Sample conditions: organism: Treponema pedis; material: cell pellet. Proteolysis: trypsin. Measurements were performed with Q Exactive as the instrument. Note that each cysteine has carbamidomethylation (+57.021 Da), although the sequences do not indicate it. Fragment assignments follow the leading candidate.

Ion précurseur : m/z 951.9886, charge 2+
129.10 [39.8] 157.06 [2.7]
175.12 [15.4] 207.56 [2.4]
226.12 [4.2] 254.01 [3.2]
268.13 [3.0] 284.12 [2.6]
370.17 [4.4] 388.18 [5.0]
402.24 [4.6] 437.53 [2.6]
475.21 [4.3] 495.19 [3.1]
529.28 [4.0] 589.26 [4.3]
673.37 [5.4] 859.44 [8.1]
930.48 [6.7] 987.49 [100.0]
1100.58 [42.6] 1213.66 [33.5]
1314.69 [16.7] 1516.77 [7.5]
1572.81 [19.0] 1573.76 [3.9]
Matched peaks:
* 175.12 = y1+ +R
* 402.24 = y3+ +VQ
* 673.37 = y6+ +AAE
* 859.44 = y7+ +W
* 930.48 = y8+ +A
* 987.49 = y9+ +G
* 1100.58 = y10+ +L
* 1213.66 = y11+ +L
* 1572.81 = y15+
* 388.18 = b4+
* 475.21 = b5+ +S
* 589.26 = b6+ +N
* 370.17 = b4-H2O+
ID: SDKGSNTLLGAWAAEVQR, 0.99
PTMs: none | Formula: C81H131N25O28 | Error: +1.6 ppm | Share of listed intensity explained: 73% | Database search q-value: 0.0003 | Neutral mass: 1901.963 Da